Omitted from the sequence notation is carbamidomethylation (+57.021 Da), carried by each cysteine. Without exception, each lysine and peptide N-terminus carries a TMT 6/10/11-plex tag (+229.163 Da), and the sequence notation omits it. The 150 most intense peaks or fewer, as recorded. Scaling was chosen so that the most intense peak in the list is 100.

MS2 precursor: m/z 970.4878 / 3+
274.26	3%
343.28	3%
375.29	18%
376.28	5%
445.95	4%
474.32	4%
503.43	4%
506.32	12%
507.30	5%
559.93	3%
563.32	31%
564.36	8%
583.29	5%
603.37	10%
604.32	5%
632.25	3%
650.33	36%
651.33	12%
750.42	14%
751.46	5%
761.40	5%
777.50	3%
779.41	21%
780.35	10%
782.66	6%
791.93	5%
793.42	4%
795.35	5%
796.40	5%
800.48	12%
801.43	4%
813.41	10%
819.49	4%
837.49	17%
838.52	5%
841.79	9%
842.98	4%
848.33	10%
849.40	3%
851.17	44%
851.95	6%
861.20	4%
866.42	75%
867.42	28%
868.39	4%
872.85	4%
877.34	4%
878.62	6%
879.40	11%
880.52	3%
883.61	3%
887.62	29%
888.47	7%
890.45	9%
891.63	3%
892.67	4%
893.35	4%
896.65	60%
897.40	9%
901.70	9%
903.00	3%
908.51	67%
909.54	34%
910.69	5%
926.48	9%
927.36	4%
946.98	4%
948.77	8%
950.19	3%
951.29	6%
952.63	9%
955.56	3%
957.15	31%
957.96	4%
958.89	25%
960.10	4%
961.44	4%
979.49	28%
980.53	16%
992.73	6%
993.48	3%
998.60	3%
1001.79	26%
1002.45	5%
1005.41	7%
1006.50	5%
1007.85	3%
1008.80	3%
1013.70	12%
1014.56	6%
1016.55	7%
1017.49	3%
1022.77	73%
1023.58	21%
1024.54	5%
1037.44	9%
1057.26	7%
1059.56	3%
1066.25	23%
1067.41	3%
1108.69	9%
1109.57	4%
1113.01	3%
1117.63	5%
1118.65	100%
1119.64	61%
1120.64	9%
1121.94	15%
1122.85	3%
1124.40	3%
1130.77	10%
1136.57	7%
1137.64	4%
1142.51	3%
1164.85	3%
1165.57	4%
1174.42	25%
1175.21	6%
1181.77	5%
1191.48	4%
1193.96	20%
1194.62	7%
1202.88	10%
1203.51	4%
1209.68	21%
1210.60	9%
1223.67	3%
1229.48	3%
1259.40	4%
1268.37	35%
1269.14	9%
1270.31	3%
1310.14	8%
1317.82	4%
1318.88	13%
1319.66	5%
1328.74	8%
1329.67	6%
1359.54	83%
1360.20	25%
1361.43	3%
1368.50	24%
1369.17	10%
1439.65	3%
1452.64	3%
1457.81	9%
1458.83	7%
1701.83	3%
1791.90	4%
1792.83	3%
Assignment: IMEFSAPLPLENETEISESGMTVR - 99%
Modified residues: only the fixed ones
Precursor mass error: +0.5 ppm
Share of listed intensity explained: 71%
Cleavages seen: 20 of 23
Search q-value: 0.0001
From protein: Centrosomal protein of 170 kDa (CEP170, Q5SW79)
Observed mass: 2908.442 Da
Stretches of unproven order: P7-L8, P9-L10, N12-E13
Annotated peaks: 274.26 -> y2; 343.28 -> b1; 375.29 -> y3; 376.28 -> y3 iso1; 474.32 -> b2; 506.32 -> y4; 507.30 -> y4 iso1; 563.32 -> y5; 564.36 -> y5 iso1; 603.37 -> b3; 604.32 -> b3 iso1; 650.33 -> y6; 651.33 -> y6 iso1; 750.42 -> b4; 751.46 -> b4 iso1; 761.40 -> y7-H2O; 779.41 -> y7; 780.35 -> y7 iso1; 819.49 -> b5-H2O; 837.49 -> b5; 838.52 -> b5 iso1; 848.33 -> y15^2 or y8-H2O; 851.17 -> b13^2; 866.42 -> y8; 867.42 -> y8 iso1; 887.62 -> y16-H2O^2; 890.45 -> b6-H2O; 891.63 -> b6-H2O iso1; 896.65 -> y16^2; 901.70 -> b14^2; 908.51 -> b6; 909.54 -> b6 iso1; 957.15 -> b15-H2O^2; 979.49 -> y9; 980.53 -> y9 iso1; 1001.79 -> y18^2; 1013.70 -> b16-H2O^2; 1022.77 -> b16^2; 1037.44 -> y19^2; 1066.25 -> b17^2; 1108.69 -> y10; 1109.57 -> y10 iso1; 1118.65 -> b8; 1119.64 -> b8 iso1; 1130.77 -> b18^2; 1174.42 -> b19^2; 1202.88 -> b20^2; 1209.68 -> y11; 1210.60 -> y11 iso1; 1268.37 -> b21^2; 1318.88 -> b22^2; 1328.74 -> b10; 1329.67 -> b10 iso1; 1359.54 -> b23-H2O^2; 1368.50 -> b23^2; 1452.64 -> y13; 1457.81 -> b11; 1458.83 -> b11 iso1; 1791.90 -> y16; 1792.83 -> y16 iso1

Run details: Source organism: Homo sapiens. The protease here was trypsin. Fragment spectra were generated by CID and measured on Orbitrap Fusion Lumos. Fragment tolerance: 0.5 m/z.